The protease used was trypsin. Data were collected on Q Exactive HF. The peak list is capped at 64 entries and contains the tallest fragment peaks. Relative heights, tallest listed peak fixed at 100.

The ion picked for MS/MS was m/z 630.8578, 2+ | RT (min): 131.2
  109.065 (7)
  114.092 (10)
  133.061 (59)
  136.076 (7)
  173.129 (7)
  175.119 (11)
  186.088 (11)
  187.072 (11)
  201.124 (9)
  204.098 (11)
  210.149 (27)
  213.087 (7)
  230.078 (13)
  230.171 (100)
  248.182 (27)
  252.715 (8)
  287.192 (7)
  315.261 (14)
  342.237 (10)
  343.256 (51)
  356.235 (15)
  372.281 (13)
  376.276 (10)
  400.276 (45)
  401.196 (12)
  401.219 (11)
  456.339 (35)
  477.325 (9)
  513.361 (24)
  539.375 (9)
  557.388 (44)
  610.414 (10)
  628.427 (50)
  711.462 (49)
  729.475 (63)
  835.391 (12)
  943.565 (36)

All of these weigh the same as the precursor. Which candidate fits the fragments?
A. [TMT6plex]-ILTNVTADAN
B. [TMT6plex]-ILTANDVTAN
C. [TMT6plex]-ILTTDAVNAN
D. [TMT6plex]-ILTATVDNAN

[TMT6plex]-ILTATVDNAN, choice D.

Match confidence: 0.99
Annotation: 133.06 (y1), 173.13 (internal-TV-CO), 186.09 (y2-H2O), 187.07 (y2-NH3), 201.12 (internal-TV), 204.10 (y2), 230.08 (internal-DN), 230.17 (tag ion), 315.26 (a1), 343.26 (b1), 456.34 (b2), 539.38 (b3-H2O), 557.39 (b3), 610.41 (b4-H2O), 628.43 (b4), 711.46 (b5-H2O), 729.48 (b5), 943.57 (b7)